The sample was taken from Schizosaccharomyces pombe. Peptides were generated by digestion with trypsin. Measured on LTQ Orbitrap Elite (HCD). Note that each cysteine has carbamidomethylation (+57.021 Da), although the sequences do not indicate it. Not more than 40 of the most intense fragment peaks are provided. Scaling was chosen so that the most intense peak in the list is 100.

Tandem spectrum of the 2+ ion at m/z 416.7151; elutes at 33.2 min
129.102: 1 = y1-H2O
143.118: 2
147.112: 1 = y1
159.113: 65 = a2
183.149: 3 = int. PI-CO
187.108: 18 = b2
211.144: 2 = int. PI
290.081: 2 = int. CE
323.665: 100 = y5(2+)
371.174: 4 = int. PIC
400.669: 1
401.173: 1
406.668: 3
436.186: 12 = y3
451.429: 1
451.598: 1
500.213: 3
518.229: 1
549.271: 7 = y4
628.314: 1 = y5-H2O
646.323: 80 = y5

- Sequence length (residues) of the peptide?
  It has 7 residues.

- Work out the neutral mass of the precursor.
  With 1.00728 as the proton mass, (m/z − 1.00728) × 2 = 831.416 Da.

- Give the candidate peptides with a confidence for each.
  SVPICEK (95%)

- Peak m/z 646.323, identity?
  The peak at m/z 646.323 is assigned to y5, which represents the last 5 residues (PICEK), charge 1+.

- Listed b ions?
  b2.